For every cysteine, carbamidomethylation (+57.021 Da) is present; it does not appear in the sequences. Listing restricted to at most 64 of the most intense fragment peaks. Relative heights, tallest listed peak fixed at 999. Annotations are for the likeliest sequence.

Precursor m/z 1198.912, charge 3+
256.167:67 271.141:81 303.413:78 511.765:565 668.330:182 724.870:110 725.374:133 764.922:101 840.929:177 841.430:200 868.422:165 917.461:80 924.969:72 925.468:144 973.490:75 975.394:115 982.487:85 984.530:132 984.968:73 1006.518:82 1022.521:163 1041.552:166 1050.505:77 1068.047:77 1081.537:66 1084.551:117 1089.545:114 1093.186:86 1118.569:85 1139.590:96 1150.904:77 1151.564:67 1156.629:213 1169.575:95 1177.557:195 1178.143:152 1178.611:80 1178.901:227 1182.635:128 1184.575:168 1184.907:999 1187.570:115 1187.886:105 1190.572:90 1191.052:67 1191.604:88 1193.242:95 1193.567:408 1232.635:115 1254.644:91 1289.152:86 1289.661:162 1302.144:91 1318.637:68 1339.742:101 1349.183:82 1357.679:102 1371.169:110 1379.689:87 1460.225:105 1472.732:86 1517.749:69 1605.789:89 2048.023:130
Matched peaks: no ion series assigned
Ranking: none found
Measured neutral mass: 3593.714 Da

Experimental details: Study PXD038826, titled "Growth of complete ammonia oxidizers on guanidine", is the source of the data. The sample under study is from Candidatus Nitrospira inopinata. The peptides result from digestion with trypsin. Instrument and fragmentation method: Q Exactive HF, HCD.